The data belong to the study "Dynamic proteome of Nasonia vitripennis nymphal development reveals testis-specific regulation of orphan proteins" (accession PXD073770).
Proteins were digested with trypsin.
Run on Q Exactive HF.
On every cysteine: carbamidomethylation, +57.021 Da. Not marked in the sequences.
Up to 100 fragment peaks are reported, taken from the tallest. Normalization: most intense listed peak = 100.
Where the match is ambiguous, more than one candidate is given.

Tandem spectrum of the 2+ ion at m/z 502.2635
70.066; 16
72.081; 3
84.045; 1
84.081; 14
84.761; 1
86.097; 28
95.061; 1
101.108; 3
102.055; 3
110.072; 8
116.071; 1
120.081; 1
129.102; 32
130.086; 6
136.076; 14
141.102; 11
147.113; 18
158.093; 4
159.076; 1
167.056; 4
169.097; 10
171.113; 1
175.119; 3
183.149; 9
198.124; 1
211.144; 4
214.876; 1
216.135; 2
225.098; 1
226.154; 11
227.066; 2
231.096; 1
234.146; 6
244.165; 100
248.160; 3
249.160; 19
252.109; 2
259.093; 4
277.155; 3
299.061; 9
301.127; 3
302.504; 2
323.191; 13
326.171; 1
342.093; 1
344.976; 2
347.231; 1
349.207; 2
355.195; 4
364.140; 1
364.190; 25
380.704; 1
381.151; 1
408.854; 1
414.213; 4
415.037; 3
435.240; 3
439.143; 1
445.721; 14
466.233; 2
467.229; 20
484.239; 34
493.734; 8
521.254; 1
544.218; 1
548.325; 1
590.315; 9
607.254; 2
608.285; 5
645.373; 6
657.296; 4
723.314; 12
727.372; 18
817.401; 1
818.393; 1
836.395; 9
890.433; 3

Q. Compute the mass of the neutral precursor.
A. With 1.00728 as the proton mass, (m/z − 1.00728) × 2 = 1002.512 Da.

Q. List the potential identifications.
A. IYHNELSK
Assignment confidence: 0.99
Not ruled out: nothing close

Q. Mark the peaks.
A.
ion	m/z
y1-H2O	129.102
imm(L/I)	86.097
y6++	364.190
a2	249.160
y6	727.372
y1	147.113
imm(K-NH3)	84.081
imm(Y)	136.076
y7++	445.721
y5	590.315
imm(H)	110.072
y1-NH3	130.086
y2	234.146
b3	414.213
b5	657.296
y7	890.433
imm(E)	102.055
imm(K)	101.108
b2	277.155
y2-H2O	216.135
y3	347.231
imm(E-H2O)	84.045
internal HNE	381.151
internal YHNE	544.218

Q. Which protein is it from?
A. CHK kinase-like domain-containing protein (100119601, A0A7M7G5C2), residues 325 to 332.

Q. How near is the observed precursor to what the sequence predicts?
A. By calculation the m/z is 502.2640, which means an error of -1.0 ppm.

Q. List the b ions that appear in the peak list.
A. b2, b3 and b5.